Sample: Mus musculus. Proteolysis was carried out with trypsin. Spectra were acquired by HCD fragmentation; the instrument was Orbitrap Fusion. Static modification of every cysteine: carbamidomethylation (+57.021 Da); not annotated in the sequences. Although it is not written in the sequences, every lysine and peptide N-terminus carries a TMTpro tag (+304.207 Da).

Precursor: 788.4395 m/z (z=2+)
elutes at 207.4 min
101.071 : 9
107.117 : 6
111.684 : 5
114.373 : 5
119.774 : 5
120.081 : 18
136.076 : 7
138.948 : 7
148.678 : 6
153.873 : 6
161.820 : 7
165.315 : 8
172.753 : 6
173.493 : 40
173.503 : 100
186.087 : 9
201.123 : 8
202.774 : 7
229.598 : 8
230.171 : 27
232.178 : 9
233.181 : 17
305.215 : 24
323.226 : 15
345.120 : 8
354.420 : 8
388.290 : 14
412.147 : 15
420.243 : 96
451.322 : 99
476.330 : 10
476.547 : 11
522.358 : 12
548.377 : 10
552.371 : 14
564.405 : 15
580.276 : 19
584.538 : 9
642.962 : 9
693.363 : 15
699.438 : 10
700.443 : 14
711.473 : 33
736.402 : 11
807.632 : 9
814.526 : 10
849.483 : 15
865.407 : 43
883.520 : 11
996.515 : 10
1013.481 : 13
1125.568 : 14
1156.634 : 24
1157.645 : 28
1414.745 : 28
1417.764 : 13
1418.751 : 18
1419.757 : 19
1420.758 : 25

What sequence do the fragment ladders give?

The 2+ precursor ion, m/z 788.4395, has neutral mass 1574.864 Da.

y series read C-terminus first; origin at water plus a proton (19.018):
y1 451.322: +432.304 = K(+304.21)
y2 564.405: +113.083 = L/I
y3 711.473: +147.068 = F
y5 883.520: +172.047 = perhaps D + G (order unknown)
y7 1156.634: +273.114 = perhaps C(+57.02) + L/I, or S + W (order unknown)
MH+ exceeds the last y ion by 419.24, corresponding to perhaps D, after taking off the terminal +304.21

b series, N-terminal end first, starting from the mass of a proton (1.007):
b1 420.243: +419.236 = perhaps D, after taking off the terminal +304.21
b2 580.276: +160.033 = C(+57.02)
b3 693.363: +113.087 = L/I
b5 865.407: +172.044 = perhaps D + G (order unknown)
b7 1125.568: +260.161 = perhaps F + L/I (order unknown)
Between the last b ion and the whole peptide (MH+ - H2O): 432.29 = K(+304.21)

Together the steps give [gap 419.236]CL[gap 172.044]FLK, with each open stretch written as its mass. Mass does not tell L from I, so L stands for either.

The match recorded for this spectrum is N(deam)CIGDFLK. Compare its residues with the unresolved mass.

(tmtpro)-N(deam) accounts for the 419.236 gap (calc. 419.234).
GD accounts for the 172.044 gap (calc. 172.048).
The peptide's calculated mass is 1574.862 Da.

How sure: very high
Annotation: F immonium = 120.081, tag ion = 305.215, b1 = 420.243, y1 = 451.322, y2 = 564.405, b2 = 580.276, b3 = 693.363, y3 = 711.473, b5 = 865.407, y5 = 883.520, b7 = 1125.568, y7 = 1156.634, y7 isotope = 1157.645